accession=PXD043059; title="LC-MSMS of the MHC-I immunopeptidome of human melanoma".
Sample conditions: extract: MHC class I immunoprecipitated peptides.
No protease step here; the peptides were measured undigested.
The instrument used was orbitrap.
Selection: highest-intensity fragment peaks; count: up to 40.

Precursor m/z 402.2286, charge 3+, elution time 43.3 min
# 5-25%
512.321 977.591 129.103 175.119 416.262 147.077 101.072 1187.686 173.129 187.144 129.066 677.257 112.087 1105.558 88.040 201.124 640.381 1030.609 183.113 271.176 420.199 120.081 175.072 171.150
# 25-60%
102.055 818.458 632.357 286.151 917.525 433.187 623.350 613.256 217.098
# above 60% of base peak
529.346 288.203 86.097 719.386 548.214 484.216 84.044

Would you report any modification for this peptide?
Modifications to report: none.

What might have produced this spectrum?
- SSIVVSPKMTR: 99%

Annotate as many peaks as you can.
mz,ion
86.097,L/I immonium
112.087,R-NH3 immonium
147.077,a2
175.072,b2
175.119,y1
632.357,y5
719.386,y6
818.458,y7
917.525,y8
1030.609,y9